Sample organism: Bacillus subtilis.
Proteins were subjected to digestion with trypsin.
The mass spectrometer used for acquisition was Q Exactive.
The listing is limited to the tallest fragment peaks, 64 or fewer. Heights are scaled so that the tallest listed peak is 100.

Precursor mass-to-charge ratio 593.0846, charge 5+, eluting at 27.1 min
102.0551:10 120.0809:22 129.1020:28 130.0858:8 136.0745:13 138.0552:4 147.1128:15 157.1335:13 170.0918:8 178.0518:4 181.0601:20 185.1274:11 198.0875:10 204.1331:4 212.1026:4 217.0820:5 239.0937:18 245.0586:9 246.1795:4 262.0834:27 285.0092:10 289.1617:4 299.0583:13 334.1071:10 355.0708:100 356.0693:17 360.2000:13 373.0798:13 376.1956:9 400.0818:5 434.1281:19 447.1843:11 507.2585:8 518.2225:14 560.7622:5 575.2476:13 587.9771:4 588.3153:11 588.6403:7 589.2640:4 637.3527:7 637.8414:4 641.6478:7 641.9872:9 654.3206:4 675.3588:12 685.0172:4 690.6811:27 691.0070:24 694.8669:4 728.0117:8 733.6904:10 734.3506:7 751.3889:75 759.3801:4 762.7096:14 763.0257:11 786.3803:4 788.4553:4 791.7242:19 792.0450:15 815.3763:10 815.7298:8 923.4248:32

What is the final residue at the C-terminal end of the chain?
K, lysine.

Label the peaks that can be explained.
147.1128: y(1) +K | 246.1795: y(2) +V | 675.3588: y(7) | 788.4553: y(8) +L | 637.3527: y(12)^2 | 694.8669: y(13)^2 +D | 759.3801: y(14)^2 +E | 641.6478: y(17)^3 +YNK | 690.6811: y(18)^3 +F | 733.6904: y(19)^3 +E | 762.7096: y(20)^3 +S | 791.7242: y(21)^3 +S | 185.1274: b(2) +LA | 447.1843: b(4) +M[Oxidation]D | 518.2225: b(5) +A | 589.2640: b(6) +A | 763.0257: b(20)^3 | 129.1020: y(1)-H2O | 130.0858: y(1)-NH3 | 157.1335: a(2) | 334.1071: internal-AM[Oxidation]D | 102.0551: immonium E | 120.0809: immonium F | 136.0745: immonium Y | 641.9872: y(17)^3 M+1

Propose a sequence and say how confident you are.
LAM[Oxidation]DAASSEFYNKEDGKYHLSGEGVVK
Estimated confidence: 0.99